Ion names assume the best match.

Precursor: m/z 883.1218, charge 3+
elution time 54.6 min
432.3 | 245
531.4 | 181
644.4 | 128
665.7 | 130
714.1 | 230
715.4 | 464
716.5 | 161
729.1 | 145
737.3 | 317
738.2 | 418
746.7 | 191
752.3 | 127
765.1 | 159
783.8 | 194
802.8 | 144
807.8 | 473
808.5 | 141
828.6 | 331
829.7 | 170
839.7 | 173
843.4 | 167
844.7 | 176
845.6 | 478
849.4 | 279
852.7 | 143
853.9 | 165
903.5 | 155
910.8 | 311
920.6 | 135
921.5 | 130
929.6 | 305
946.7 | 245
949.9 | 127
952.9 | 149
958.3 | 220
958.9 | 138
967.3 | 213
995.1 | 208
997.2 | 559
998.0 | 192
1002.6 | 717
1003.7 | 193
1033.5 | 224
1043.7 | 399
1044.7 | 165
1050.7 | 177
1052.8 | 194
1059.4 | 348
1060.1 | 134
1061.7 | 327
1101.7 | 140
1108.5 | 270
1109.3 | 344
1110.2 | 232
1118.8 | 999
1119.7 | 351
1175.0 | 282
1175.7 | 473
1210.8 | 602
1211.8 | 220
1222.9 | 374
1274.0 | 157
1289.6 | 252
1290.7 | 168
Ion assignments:
m/z 432.3: y4
m/z 531.4: y5 +V
m/z 644.4: y6 +L
m/z 715.4: y7 +A
m/z 828.6: y8 +L
m/z 929.6: y9 +T
m/z 1043.7: y10 +N
m/z 1289.6: y12 +DM
m/z 714.1: y13^2 +H
m/z 997.2: y18^2
m/z 1061.7: y19^2 +E
m/z 1118.8: y20^2 +N
m/z 1210.8: y22^2 +AL
m/z 845.6: y23^3 +N
m/z 920.6: b8
m/z 1033.5: b9 +L
m/z 737.3: b13^2
m/z 802.8: b14^2 +M
m/z 910.8: b16^2 +NT
m/z 967.3: b17^2 +L
m/z 1002.6: b18^2 +A
m/z 1059.4: b19^2 +L
m/z 1108.5: b20^2 +V
m/z 1222.9: b22^2 +ID
m/z 903.5: b8-NH3
m/z 807.8: y15^2 or y22^3
m/z 716.5: y7+i
m/z 829.7: y8+i
m/z 1044.7: y10+i
m/z 1290.7: y12+i
Rank 1: INALNEHQLSTHDMNTLALVIDGK
Estimated confidence: confident
Formula: C113H187N33O38S | Bonds covered: 18 of 23 | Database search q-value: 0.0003 | Taxon: Saccharomyces cerevisiae | Order not shown by the fragments: A3-L4, H7-Q8, S10-T11, I21-D22, G23-K24

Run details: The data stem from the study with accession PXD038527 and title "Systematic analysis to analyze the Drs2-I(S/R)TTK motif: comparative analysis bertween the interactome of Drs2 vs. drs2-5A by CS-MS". The sample under study is from Saccharomyces cerevisiae. The sample: material: cells; treatment: DSSO crosslinking 2.5 mM; extract: GFP-Trap pull-down. The digest was prepared with trypsin. Mass spectrometer LTQ Orbitrap Velos, fragmentation CID. MS2 resolution: low (0.5 m/z tolerance).